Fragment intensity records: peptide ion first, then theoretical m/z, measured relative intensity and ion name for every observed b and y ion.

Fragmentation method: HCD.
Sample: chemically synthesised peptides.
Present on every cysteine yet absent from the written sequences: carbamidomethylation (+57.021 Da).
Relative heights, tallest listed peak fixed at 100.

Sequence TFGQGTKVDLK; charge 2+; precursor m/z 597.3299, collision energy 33
• 147.1128 | 42.0 [y1]
• 249.1234 | 46.0 [b2]
• 260.1969 | 100.0 [y2]
• 306.1448 | 10.0 [b3]
• 375.2238 | 13.0 [y3]
• 380.7318 | 2.0 [y7^2]
• 434.2034 | 4.0 [b4]
• 444.7611 | 3.0 [y8^2]
• 473.2718 | 40.0 [y9^2]
• 474.2922 | 10.0 [y4]
• 491.2249 | 2.0 [b5]
• 546.8060 | 26.0 [y10^2]
• 592.2725 | 3.0 [b6]
• 602.3872 | 9.0 [y5]
• 703.4349 | 7.0 [y6]
• 720.3675 | 4.0 [b7]
• 760.4564 | 44.0 [y7]
• 819.4359 | 5.0 [b8]
• 888.5149 | 5.0 [y8]
• 934.4629 | 46.0 [b9]
• 945.5364 | 80.0 [y9]
• 1047.5470 | 5.0 [b10]
• 1092.6047 | 2.0 [y10]

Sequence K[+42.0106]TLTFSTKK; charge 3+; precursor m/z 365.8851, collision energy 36
• 147.1128 | 58.3 [y1]
• 232.1474 | 4.2 [y4^2]
• 272.1605 | 100.0 [b2]
• 275.2078 | 70.9 [y2]
• 317.1840 | 16.7 [b5^2]
• 376.2554 | 41.7 [y3]
• 385.2445 | 37.5 [b3]
• 463.2875 | 91.7 [y4]
• 486.2922 | 12.5 [b4]
• 610.3559 | 33.3 [y5]
• 711.4036 | 37.5 [y6]

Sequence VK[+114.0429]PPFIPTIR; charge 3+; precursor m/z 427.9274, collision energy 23
• 243.6554 | 37.0 [y4^2]
• 268.6632 | 2.0 [b4^2]
• 288.2030 | 1.0 [y2]
• 300.1974 | 2.0 [y5^2]
• 389.2507 | 5.0 [y3]
• 470.7844 | 1.0 [y8^2]
• 486.3035 | 100.0 [y4]
• 536.3191 | 1.0 [b4]
• 599.3875 | 3.0 [y5]
• 683.3875 | 56.0 [b5]
• 796.4716 | 10.0 [b6]

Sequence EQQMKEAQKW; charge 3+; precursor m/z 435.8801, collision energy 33
• 205.0972 | 91.1 [y1]
• 258.1085 | 10.7 [b2]
• 266.6476 | 3.6 [y4^2]
• 333.1921 | 100.0 [y2]
• 386.1670 | 7.1 [b3]
• 395.2163 | 62.5 [y6^2]
• 460.7366 | 53.6 [y7^2]
• 461.2507 | 37.5 [y3]
• 524.7659 | 10.7 [y8^2]
• 532.2878 | 62.5 [y4]
• 661.3304 | 60.7 [y5]
• 789.4254 | 30.3 [y6]
• 920.4658 | 8.9 [y7]

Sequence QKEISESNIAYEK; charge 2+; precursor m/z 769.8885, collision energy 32
• 147.1128 | 19.0 [y1]
• 257.1608 | 8.0 [b2]
• 276.1554 | 20.0 [y2]
• 386.2034 | 32.0 [b3]
• 439.2187 | 39.0 [y3]
• 499.2875 | 4.0 [b4]
• 510.2558 | 43.0 [y4]
• 515.2642 | 2.0 [b9^2]
• 623.3399 | 8.0 [y5]
• 705.8592 | 11.0 [y12^2]
• 715.3621 | 2.0 [b6]
• 737.3828 | 10.0 [y6]
• 824.4149 | 28.0 [y7]
• 916.4371 | 2.0 [b8]
• 953.4575 | 22.0 [y8]
• 1029.5211 | 2.0 [b9]
• 1040.4895 | 100.0 [y9]
• 1100.5582 | 2.0 [b10]
• 1153.5735 | 41.0 [y10]
• 1282.6161 | 57.0 [y11]
• 1392.6642 | 2.0 [b12]

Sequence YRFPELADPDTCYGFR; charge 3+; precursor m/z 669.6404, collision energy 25
• 175.1190 | 2.0 [y1]
• 320.1717 | 3.0 [b2]
• 322.1874 | 2.0 [y2]
• 347.1714 | 3.0 [b5^2]
• 351.6550 | 1.0 [y5^2]
• 379.2088 | 9.0 [y3]
• 402.1789 | 3.0 [y6^2]
• 403.7134 | 11.0 [b6^2]
• 439.2320 | 12.0 [b7^2]
• 467.2401 | 4.0 [b3]
• 496.7455 | 17.0 [b8^2]
• 508.2187 | 100.0 [y8^2]
• 542.2722 | 10.0 [y4]
• 565.7322 | 16.0 [y9^2]
• 653.3091 | 3.0 [b11^2]
• 693.3355 | 24.0 [b5]
• 702.3028 | 12.0 [y5]
• 803.3505 | 17.0 [y6]
• 806.4196 | 16.0 [b6]
• 877.4567 | 17.0 [b7]
• 918.3774 | 11.0 [y7]
• 992.4836 | 50.0 [b8]
• 1015.4302 | 40.0 [y8]
• 1130.4572 | 8.0 [y9]
• 1201.4943 | 2.0 [y10]
• 1204.5634 | 2.0 [b10]

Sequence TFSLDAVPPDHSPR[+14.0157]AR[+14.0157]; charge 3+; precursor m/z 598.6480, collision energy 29
• 189.1346 | 2.0 [y1]
• 249.1234 | 18.0 [b2]
• 336.1554 | 9.0 [b3]
• 376.2197 | 24.0 [y6^2]
• 433.7332 | 4.0 [y7^2]
• 482.2596 | 5.0 [y8^2]
• 530.7859 | 100.0 [y9^2]
• 564.2664 | 2.0 [b5]
• 580.3202 | 21.0 [y10^2]
• 615.8387 | 29.0 [y11^2]
• 673.3522 | 43.0 [y12^2]
• 729.8942 | 18.0 [y13^2]
• 751.4322 | 5.0 [y6]
• 773.4102 | 51.0 [y14^2]
• 963.5119 | 2.0 [y8]
• 1060.5647 | 2.0 [y9]

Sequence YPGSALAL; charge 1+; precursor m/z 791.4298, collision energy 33
• 203.1390 | 12.0 [y2]
• 261.1234 | 37.0 [b2]
• 318.1448 | 26.0 [b3]
• 405.1768 | 44.0 [b4]
• 476.2140 | 100.0 [b5]
• 589.2980 | 87.0 [b6]
• 628.3665 | 79.0 [y7]
• 660.3351 | 60.0 [b7]

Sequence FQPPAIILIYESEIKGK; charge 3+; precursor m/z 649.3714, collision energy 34
• 147.1128 | 6.0 [y1]
• 204.1343 | 10.0 [y2]
• 276.1343 | 31.0 [b2]
• 332.2292 | 15.0 [y3]
• 445.3133 | 6.0 [y4]
• 477.2505 | 4.0 [y8^2]
• 574.3559 | 4.0 [y5]
• 654.3610 | 3.0 [b6]
• 661.3879 | 13.0 [y6]
• 767.4450 | 6.0 [b7]
• 787.4636 | 10.0 [y14^2]
• 790.4305 | 10.0 [y7]
• 835.9900 | 100.0 [y15^2]
• 953.4938 | 24.0 [y8]
• 1066.5779 | 12.0 [y9]
• 1179.6620 | 13.0 [y10]
• 1292.7460 | 6.0 [y11]

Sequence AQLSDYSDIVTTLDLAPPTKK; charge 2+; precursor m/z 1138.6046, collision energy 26
• 200.1030 | 21.6 [b2]
• 313.1870 | 7.8 [b3]
• 400.2191 | 3.9 [b4]
• 473.3082 | 3.9 [y4]
• 515.2460 | 7.8 [b5]
• 570.3610 | 100.0 [y5]
• 641.3981 | 13.7 [y6]
• 678.3093 | 7.8 [b6]
• 754.4822 | 11.8 [y7]
• 765.3414 | 3.9 [b7]
• 869.5091 | 11.8 [y8]
• 880.3683 | 11.8 [b8]
• 993.4524 | 9.8 [b9]
• 1039.0568 | 13.7 [y19^2]
• 1083.6409 | 9.8 [y10]
• 1092.5208 | 7.8 [b10]
• 1184.6885 | 31.4 [y11]
• 1193.5685 | 2.0 [b11]
• 1283.7570 | 27.4 [y12]
• 1396.8409 | 9.8 [y13]
• 1511.8679 | 7.8 [y14]
• 1598.9000 | 13.7 [y15]
• 1706.8483 | 5.9 [b16]
• 1761.9633 | 3.9 [y16]
• 1876.9902 | 2.0 [y17]
• 1964.0222 | 3.9 [y18]

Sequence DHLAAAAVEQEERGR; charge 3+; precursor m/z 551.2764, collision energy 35
• 194.6244 | 2.0 [y3^2]
• 232.1404 | 4.0 [y2]
• 253.0931 | 100.0 [b2]
• 259.1457 | 3.0 [y4^2]
• 366.1772 | 24.0 [b3]
• 387.6963 | 8.0 [y6^2]
• 388.2415 | 4.0 [y3]
• 437.2143 | 4.0 [b4]
• 452.2176 | 2.0 [y7^2]
• 501.7518 | 3.0 [y8^2]
• 508.2514 | 2.0 [b5]
• 517.2841 | 3.0 [y4]
• 537.2703 | 7.0 [y9^2]
• 572.7889 | 14.0 [y10^2]
• 579.2885 | 2.0 [b6]
• 608.3074 | 32.0 [y11^2]
• 643.8260 | 90.0 [y12^2]
• 650.3256 | 2.0 [b7]
• 700.3680 | 65.0 [y13^2]
• 774.3853 | 1.0 [y6]
• 903.4279 | 2.0 [y7]

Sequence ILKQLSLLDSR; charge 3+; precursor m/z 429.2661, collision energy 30
• 175.1190 | 8.0 [y1]
• 227.1754 | 10.0 [b2]
• 245.6346 | 4.0 [y4^2]
• 262.1510 | 100.0 [y2]
• 302.1767 | 1.0 [y5^2]
• 355.2704 | 2.0 [b3]
• 377.1779 | 54.0 [y3]
• 483.3289 | 11.0 [b4]
• 490.2620 | 66.0 [y4]
• 530.3115 | 17.0 [y9^2]
• 586.8535 | 6.0 [y10^2]
• 596.4130 | 4.0 [b5]
• 603.3461 | 35.0 [y5]
• 683.4450 | 13.0 [b6]
• 690.3781 | 28.0 [y6]
• 796.5291 | 6.0 [b7]
• 803.4622 | 18.0 [y7]
• 931.5208 | 23.0 [y8]